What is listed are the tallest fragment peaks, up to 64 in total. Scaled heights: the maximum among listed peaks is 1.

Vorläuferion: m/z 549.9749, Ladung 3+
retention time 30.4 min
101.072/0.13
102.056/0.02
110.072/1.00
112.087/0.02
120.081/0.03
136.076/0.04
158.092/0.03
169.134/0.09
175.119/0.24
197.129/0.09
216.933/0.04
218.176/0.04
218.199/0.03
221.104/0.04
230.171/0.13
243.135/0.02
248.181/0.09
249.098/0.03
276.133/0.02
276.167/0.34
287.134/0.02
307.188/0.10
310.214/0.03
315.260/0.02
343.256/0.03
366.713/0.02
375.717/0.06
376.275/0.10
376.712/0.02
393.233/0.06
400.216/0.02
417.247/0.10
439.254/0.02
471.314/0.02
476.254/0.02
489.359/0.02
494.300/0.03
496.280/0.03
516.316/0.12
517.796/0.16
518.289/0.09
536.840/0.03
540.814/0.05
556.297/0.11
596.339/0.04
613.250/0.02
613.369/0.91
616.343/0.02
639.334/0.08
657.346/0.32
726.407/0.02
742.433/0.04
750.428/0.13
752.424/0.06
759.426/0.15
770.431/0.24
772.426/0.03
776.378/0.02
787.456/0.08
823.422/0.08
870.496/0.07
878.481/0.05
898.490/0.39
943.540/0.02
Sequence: [TMT6plex]-YYTLQHPVIER
Estimated confidence: 99%
Chemical formula: C74[13C]4H119N18[15N]O20
Precursor error: +2.8 ppm
From protein: 2'-5'-oligoadenylate synthase-like protein 1 (Oasl, G3V645)
Location: 277-287
Protein's organism: Rattus norvegicus
Order not fixed by the main ion series: I9-E10
Annotated peaks:
101.072/0.13 [immonium Q]
102.056/0.02 [immonium E]
110.072/1.00 [immonium H]
112.087/0.02 [immonium R-NH3]
120.081/0.03 [unknown]
136.076/0.04 [immonium Y]
158.092/0.03 [y1-NH3]
169.134/0.09 [int. PV-CO]
175.119/0.24 [y1]
197.129/0.09 [int. PV]
216.933/0.04 [unknown]
218.176/0.04 [unknown]
218.199/0.03 [unknown]
221.104/0.04 [unknown]
230.171/0.13 [whole tag]
243.135/0.02 [int. IE]
248.181/0.09 [unknown]
249.098/0.03 [unknown]
276.133/0.02 [unknown]
276.167/0.34 [unknown]
287.134/0.02 [y2-NH3]
307.188/0.10 [y5++]
310.214/0.03 [int. PVI]
315.260/0.02 [unknown]
343.256/0.03 [unknown]
366.713/0.02 [y6-H2O++]
375.717/0.06 [y6++]
376.275/0.10 [unknown]
376.712/0.02 [unknown]
393.233/0.06 [b1]
400.216/0.02 [y3-NH3]
417.247/0.10 [y3]
439.254/0.02 [int. PVIE]
471.314/0.02 [unknown]
476.254/0.02 [unknown]
489.359/0.02 [unknown]
494.300/0.03 [unknown]
496.280/0.03 [unknown]
516.316/0.12 [y4]
517.796/0.16 [unknown]
518.289/0.09 [unknown]
536.840/0.03 [unknown]
540.814/0.05 [unknown]
556.297/0.11 [b2]
596.339/0.04 [y5-NH3]
613.250/0.02 [unknown]
613.369/0.91 [y5]
616.343/0.02 [b8++]
639.334/0.08 [b3-H2O]
657.346/0.32 [b3]
726.407/0.02 [unknown]
742.433/0.04 [a4]
750.428/0.13 [y6]
752.424/0.06 [b4-H2O]
759.426/0.15 [unknown]
770.431/0.24 [b4]
772.426/0.03 [unknown]
776.378/0.02 [unknown]
787.456/0.08 [unknown]
823.422/0.08 [unknown]
870.496/0.07 [a5]
878.481/0.05 [y7]
898.490/0.39 [b5]
943.540/0.02 [unknown]

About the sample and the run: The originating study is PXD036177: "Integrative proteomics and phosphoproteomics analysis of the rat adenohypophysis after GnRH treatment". The sample under study is from Rattus norvegicus. Conditions of this sample: material: adenohypophysis; multiplexed conditions: negative control and GnRH (gonadorelin) treated. Peptides were produced with trypsin as the protease. Spectra were recorded on Q Exactive HF using HCD fragmentation.